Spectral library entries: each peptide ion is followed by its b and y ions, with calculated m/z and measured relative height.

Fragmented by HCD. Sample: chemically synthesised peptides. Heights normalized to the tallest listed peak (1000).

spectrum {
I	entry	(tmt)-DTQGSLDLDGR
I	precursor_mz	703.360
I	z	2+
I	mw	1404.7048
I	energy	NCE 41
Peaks
pic 175.119 / 390 = y1
pic 232.140 / 1000 = y2
pic 345.197 / 220 = b1
pic 347.167 / 40 = y3
pic 446.245 / 90 = b2
pic 460.251 / 260 = y4
pic 574.303 / 90 = b3
pic 575.278 / 30 = y5
pic 631.325 / 90 = b4
pic 688.362 / 30 = y6
pic 718.357 / 150 = b5
pic 775.394 / 20 = y7
pic 831.441 / 40 = b6
pic 832.416 / 60 = y8
pic 946.468 / 260 = b7
pic 960.474 / 20 = y9
pic 1061.522 / 150 = y10
pic 1174.579 / 70 = b9
}

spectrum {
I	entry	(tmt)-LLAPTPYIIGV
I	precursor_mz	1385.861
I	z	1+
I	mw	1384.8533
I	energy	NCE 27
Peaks
pic 343.254 / 120 = b1
pic 456.338 / 330 = b2
pic 527.375 / 1000 = b3
pic 624.428 / 60 = b4
pic 661.392 / 220 = y6
pic 725.476 / 870 = b5
pic 859.492 / 410 = y8
pic 930.529 / 190 = y9
pic 985.592 / 310 = b7
pic 1043.614 / 90 = y10
pic 1098.676 / 650 = b8
pic 1211.760 / 610 = b9
pic 1268.782 / 140 = b10
}

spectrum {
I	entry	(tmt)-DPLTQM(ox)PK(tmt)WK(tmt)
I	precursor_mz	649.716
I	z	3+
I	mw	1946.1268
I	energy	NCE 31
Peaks
pic 345.197 / 1000 = b1
pic 376.276 / 143 = y1
pic 508.836 / 428 = y4++
pic 562.355 / 143 = y2
pic 784.440 / 143 = b5
pic 801.976 / 857 = y9++
pic 1016.666 / 286 = y4
}

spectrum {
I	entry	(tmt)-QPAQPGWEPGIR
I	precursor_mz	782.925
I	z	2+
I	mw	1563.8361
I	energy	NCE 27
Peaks
pic 175.119 / 110 = y1
pic 358.229 / 1000 = b1
pic 442.277 / 520 = y4
pic 455.282 / 20 = b2
pic 526.319 / 70 = b3
pic 571.320 / 20 = y5
pic 604.315 / 50 = y11++
pic 654.377 / 270 = b4
pic 808.451 / 20 = b6
pic 814.421 / 10 = y7
pic 911.473 / 190 = y8
pic 994.531 / 20 = b7
pic 1039.532 / 20 = y9
pic 1110.569 / 10 = y10
pic 1123.573 / 170 = b8
pic 1207.622 / 380 = y11
pic 1390.732 / 20 = b11
}

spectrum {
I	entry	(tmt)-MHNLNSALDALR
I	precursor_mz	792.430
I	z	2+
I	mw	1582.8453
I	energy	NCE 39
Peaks
pic 175.119 / 760 = y1
pic 359.240 / 1000 = y3
pic 361.211 / 540 = b1
pic 463.739 / 150 = b6++
pic 498.270 / 270 = b2
pic 499.258 / 80 = b7++
pic 612.313 / 430 = b3
pic 613.313 / 280 = b9++
pic 725.397 / 170 = b4
pic 839.440 / 90 = b5
pic 859.463 / 110 = y8
pic 972.547 / 190 = y9
pic 1086.590 / 180 = y10
pic 1223.649 / 390 = y11
pic 1225.620 / 110 = b9
pic 1296.657 / 70 = b10
}

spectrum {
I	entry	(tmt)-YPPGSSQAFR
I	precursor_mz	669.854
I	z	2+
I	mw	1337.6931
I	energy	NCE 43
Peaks
pic 175.119 / 870 = y1
pic 322.187 / 90 = y2
pic 393.234 / 1000 = b1
pic 425.214 / 200 = y8++
pic 490.286 / 100 = b2
pic 521.283 / 70 = y4
pic 608.315 / 90 = y5
pic 644.361 / 140 = b4
pic 695.347 / 120 = y6
pic 731.393 / 90 = b5
pic 752.369 / 300 = y7
pic 818.425 / 60 = b6
pic 849.421 / 560 = y8
pic 946.474 / 860 = y9
}

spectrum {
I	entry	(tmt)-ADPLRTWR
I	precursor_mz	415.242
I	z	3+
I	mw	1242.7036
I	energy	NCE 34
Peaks
pic 175.119 / 170 = y1
pic 301.207 / 160 = b1
pic 309.677 / 30 = y4++
pic 361.198 / 50 = y2
pic 366.219 / 30 = y5++
pic 391.740 / 20 = b5++
pic 414.746 / 1000 = y6++
pic 416.234 / 930 = b2
pic 462.246 / 140 = y3
pic 513.287 / 80 = b3
pic 626.371 / 60 = b4
}

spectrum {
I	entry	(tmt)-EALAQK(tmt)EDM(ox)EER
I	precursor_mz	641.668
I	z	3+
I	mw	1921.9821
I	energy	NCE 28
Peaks
pic 175.119 / 368 = y1
pic 304.162 / 895 = y2
pic 359.213 / 105 = b1
pic 543.334 / 53 = b3
pic 550.347 / 158 = b6++
pic 580.240 / 421 = y4
pic 614.869 / 263 = b7++
pic 672.382 / 1000 = b8++
pic 695.266 / 53 = y5
pic 745.900 / 53 = b9++
pic 782.896 / 53 = y11++
pic 810.421 / 474 = b10++
pic 874.943 / 211 = b11++
}

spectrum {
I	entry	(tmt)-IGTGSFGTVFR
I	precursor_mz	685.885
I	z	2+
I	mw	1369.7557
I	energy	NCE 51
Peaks
pic 175.119 / 1000 = y1
pic 322.187 / 180 = y2
pic 343.254 / 410 = b1
pic 400.276 / 250 = b2
pic 421.256 / 80 = y3
pic 501.323 / 180 = b3
pic 522.303 / 30 = y4
pic 558.345 / 340 = b4
pic 579.325 / 50 = y5
pic 645.377 / 620 = b5
pic 726.393 / 30 = y6
pic 792.445 / 140 = b6
pic 813.425 / 20 = y7
pic 849.467 / 210 = b7
pic 870.447 / 30 = y8
pic 950.514 / 30 = b8
pic 1028.516 / 30 = y10
}

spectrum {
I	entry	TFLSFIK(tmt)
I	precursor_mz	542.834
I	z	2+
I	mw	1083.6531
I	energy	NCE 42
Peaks
pic 249.123 / 640 = b2
pic 362.207 / 40 = b3
pic 376.276 / 1000 = y1
pic 449.239 / 10 = b4
pic 489.360 / 620 = y2
pic 636.428 / 290 = y3
pic 723.460 / 450 = y4
pic 836.544 / 110 = y5
}

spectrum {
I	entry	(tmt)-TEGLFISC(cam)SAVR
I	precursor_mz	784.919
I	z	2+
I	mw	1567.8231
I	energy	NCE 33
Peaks
pic 175.119 / 1000 = y1
pic 274.187 / 70 = y2
pic 331.218 / 560 = b1
pic 345.224 / 90 = y3
pic 432.257 / 240 = y4
pic 460.260 / 720 = b2
pic 517.282 / 240 = b3
pic 592.287 / 110 = y5
pic 630.366 / 500 = b4
pic 679.319 / 310 = y6
pic 777.434 / 840 = b5
pic 792.403 / 220 = y7
pic 890.518 / 470 = b6
pic 939.472 / 330 = y8
pic 977.551 / 180 = b7
pic 1052.556 / 80 = y9
pic 1109.577 / 480 = y10
pic 1137.581 / 50 = b8
pic 1224.613 / 70 = b9
pic 1238.620 / 300 = y11
pic 1295.650 / 180 = b10
pic 1394.719 / 180 = b11
}